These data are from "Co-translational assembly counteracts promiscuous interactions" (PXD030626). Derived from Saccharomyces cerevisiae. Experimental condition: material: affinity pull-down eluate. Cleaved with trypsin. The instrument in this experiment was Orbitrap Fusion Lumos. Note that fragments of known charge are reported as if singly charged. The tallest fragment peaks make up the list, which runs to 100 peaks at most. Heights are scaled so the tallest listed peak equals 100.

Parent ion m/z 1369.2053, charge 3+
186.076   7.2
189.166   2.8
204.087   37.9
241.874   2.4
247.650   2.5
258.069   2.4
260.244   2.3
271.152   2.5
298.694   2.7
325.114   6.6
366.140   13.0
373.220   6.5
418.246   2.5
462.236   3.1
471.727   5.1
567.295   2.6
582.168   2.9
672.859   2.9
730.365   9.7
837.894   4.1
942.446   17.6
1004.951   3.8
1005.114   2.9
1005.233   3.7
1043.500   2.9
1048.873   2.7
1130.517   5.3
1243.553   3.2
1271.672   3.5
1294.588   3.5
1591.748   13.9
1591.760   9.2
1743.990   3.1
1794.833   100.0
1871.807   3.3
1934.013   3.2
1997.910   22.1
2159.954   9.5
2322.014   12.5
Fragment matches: 373.22 -> y3 +PTR; 730.37 -> y6 +YGH; 942.45 -> y8 +PD; 471.73 -> y8²⁺; 1043.50 -> y9 +T; 1130.52 -> y10 +S; 462.24 -> b4; 186.08 -> HexNAc-H2O; 204.09 -> HexNAc; 366.14 -> HexHexNAc; 1591.75 -> Y0; 1794.83 -> Y1; 1997.91 -> Y2; 2159.95 -> Y3; 2322.01 -> Y4
Hits: {"LANYSTPDYGHPTR, glycosylated (about 2513 Da of glycan, composition uncertain), taking the precursor as the M+1 isotope peak": "90%"}